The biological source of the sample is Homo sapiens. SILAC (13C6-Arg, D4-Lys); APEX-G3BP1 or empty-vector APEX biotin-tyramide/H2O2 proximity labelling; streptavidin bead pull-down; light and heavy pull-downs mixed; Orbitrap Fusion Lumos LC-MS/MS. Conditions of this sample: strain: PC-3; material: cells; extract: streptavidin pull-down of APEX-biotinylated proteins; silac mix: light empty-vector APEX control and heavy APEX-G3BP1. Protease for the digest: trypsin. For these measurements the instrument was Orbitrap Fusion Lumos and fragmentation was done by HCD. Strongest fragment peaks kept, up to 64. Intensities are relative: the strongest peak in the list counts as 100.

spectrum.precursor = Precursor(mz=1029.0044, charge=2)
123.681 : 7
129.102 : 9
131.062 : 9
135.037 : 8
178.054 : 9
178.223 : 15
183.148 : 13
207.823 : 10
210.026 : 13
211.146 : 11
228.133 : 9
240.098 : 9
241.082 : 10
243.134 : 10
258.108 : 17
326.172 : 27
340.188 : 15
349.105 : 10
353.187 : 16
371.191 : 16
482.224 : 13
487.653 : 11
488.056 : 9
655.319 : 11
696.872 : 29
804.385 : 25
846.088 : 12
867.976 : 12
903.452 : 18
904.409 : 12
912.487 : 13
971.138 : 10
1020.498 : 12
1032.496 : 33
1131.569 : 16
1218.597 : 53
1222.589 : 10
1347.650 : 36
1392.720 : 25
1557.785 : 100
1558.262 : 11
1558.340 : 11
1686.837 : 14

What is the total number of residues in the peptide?
Peptide length = 17 residues.

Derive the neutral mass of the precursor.
2055.994 Da, i.e. (m/z − 1.00728) × 2.

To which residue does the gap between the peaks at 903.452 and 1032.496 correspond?
Here the gap is 129.044, a match for glutamate (E) with its residue mass of 129.043.

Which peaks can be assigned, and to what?
PL-CO internal (183.148) | PL internal (211.146) | QE-H2O internal (240.098) | b2 (243.134) | QE internal (258.108) | EPL internal (340.188) | b3-H2O (353.187) | b3 (371.191) | b4-H2O (482.224) | y6 (804.385) | y7 (903.452) | prec-NH3++ (1020.498) | y8 (1032.496) | y9 (1131.569) | y10 (1218.597) | y11 (1347.650) | y13 (1557.785) | y14 (1686.837)

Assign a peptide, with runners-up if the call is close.
EIQEPLESVEVNQETFR[Label:13C(6)15N(4)]
Est. probability: 0.99

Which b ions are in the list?
b2 and b3.

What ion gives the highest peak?
Identity of m/z 1557.785: y13 - the last 13 residues (PLESVEVNQETFR), charge 1+.

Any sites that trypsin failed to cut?
The peptide contains none.